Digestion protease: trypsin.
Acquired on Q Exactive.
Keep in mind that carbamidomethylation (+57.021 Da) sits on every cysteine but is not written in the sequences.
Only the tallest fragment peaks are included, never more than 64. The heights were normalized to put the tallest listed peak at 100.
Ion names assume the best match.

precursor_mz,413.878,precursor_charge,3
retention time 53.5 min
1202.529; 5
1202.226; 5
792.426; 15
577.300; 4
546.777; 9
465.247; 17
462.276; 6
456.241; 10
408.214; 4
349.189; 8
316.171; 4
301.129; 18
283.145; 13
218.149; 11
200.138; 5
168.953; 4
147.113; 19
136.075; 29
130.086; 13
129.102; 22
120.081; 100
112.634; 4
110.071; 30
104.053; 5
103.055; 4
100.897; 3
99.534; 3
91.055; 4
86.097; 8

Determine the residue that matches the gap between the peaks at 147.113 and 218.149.
The two peaks differ by 71.036; this matches alanine (A), residue mass 71.037.

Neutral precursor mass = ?
Applying (m/z − 1.00728) × 3 yields 1238.612 Da.

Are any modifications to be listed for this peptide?
No, none.

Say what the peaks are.
imm. L/I (86.10), imm. M (104.05), imm. H (110.07), imm. F (120.08), y1-H2O (129.10), y1-NH3 (130.09), imm. Y (136.08), y1 (147.11), y2-H2O (200.14), y2 (218.15), a2 (283.15), int. YH (301.13), int. LMA (316.17), y3 (349.19), y8-H2O 2+ (456.24), y4 (462.28), y8 2+ (465.25), y9 2+ (546.78), y5 (577.30), y7 (792.43)

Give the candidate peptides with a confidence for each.
FYHSKDLMAK
How sure: 0.99

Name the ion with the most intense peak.
m/z 120.081 is identified as imm. F, representing the immonium ion of phenylalanine.

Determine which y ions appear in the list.
y1, y2, y3, y4, y5, y7, y8 and y9.